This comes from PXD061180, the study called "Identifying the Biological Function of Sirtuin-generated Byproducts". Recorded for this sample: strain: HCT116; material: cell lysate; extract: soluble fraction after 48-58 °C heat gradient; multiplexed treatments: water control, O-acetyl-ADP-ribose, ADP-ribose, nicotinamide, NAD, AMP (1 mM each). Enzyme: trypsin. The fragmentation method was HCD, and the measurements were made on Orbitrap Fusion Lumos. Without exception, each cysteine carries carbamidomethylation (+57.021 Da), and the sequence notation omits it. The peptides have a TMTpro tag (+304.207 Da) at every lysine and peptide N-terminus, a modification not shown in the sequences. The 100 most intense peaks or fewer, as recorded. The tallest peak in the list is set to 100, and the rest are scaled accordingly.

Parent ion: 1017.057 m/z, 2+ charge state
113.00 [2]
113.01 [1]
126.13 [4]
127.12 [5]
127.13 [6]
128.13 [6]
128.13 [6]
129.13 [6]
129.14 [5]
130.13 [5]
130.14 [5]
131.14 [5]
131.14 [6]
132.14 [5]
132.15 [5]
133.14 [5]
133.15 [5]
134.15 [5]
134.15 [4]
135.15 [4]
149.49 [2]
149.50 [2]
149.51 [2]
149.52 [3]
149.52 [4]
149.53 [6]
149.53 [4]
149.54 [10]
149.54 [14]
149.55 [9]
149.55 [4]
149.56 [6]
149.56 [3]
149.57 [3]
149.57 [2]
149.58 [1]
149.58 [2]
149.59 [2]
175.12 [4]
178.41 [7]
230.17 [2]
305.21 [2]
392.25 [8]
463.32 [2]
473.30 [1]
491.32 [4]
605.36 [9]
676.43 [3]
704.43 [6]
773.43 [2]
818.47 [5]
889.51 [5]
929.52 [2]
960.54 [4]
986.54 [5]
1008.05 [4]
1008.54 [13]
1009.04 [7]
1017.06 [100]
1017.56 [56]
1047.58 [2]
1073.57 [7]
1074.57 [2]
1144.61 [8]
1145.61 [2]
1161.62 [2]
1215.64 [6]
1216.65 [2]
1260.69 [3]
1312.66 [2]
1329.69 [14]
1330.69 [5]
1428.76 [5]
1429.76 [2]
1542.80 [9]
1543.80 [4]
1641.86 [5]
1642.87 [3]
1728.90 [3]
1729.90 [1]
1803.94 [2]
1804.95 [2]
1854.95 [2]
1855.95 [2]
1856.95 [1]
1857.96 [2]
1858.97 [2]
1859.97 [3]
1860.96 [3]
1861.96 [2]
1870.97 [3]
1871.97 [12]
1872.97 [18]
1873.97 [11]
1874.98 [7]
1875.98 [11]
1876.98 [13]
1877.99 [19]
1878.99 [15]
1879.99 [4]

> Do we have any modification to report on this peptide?
No.

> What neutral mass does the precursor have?
M = (m/z − 1.00728) × 2 = 2032.099 Da.

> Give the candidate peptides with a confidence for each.
SVNVNAASGGVQNSGIVR
Certainty: firm, 99%

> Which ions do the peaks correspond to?
126.13 (reporter); 127.12 (reporter); 127.13 (reporter); 128.13 (reporter); 128.13 (reporter); 129.13 (reporter); 129.14 (reporter); 130.13 (reporter); 130.14 (reporter); 131.14 (reporter); 131.14 (reporter); 132.14 (reporter); 132.15 (reporter); 133.14 (reporter); 133.15 (reporter); 134.15 (reporter); 134.15 (reporter); 135.15 (reporter); 175.12 (y1); 305.21 (intact tag); 392.25 (b1); 463.32 (a2); 473.30 (b2-H2O); 491.32 (b2); 605.36 (b3); 676.43 (a4); 704.43 (b4); 773.43 (y7); 818.47 (b5); 889.51 (b6); 929.52 (y9); 960.54 (b7); 986.54 (y10); 1008.05 (prec-H2O²⁺); 1008.54 (prec-NH3²⁺); 1009.04 (prec-NH3²⁺ M+1); 1017.06 (prec²⁺); 1017.56 (prec²⁺ M+1); 1047.58 (b8); 1073.57 (y11); 1074.57 (y11 M+1); 1144.61 (y12); 1145.61 (y12 M+1); 1161.62 (b10); 1215.64 (y13); 1216.65 (y13 M+1); 1260.69 (b11); 1312.66 (y14-NH3); 1329.69 (y14); 1330.69 (y14 M+1); 1428.76 (y15); 1429.76 (y15 M+1); 1542.80 (y16); 1543.80 (y16 M+1); 1641.86 (y17); 1642.87 (y17 M+1)

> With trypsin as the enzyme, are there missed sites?
It has none.

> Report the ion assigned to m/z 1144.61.
For m/z 1144.61, the assignment is y12: the last 12 residues (ASGGVQNSGIVR), charge 1+.

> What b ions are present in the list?
b1, b2, b3, b4, b5, b6, b7, b8, b10 and b11.

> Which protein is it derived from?
Protein NEDD1 (NEDD1, Q8NHV4), residues 325 to 342.